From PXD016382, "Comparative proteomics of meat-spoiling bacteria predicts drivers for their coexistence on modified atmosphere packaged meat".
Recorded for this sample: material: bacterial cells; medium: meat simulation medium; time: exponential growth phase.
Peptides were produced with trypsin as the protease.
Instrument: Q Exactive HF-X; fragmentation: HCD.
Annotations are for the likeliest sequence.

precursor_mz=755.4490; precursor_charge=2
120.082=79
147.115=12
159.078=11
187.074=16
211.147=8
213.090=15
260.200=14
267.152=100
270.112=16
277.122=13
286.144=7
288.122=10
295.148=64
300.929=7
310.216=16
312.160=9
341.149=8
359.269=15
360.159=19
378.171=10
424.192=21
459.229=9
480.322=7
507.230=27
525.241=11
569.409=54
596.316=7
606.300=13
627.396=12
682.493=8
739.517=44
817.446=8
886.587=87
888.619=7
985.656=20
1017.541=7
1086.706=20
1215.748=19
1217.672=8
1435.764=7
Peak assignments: Imm-F 120.082, y1 147.115, LP internal 211.147, y2 260.200, a2 267.152, FE internal 277.122, b2 295.148, PIV internal 310.216, y3 359.269, FET-H2O internal 360.159, FET internal 378.171, b3 424.192, b4-H2O 507.230, b4 525.241, y5 569.409, b5-H2O 606.300, y6 682.493, y7 739.517, y8 886.587, y9 985.656, y10 1086.706, y11 1215.748
Best hit: FFETVFGLPIVLK
Confidence in the match: 99%
Molecular formula: C77H116N14O17
Precursor mass error: +12.7 ppm
Backbone bonds with an ion: 10 of 12
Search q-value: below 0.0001
Observed mass: 1508.883 Da
Order taken from the database: P9-I10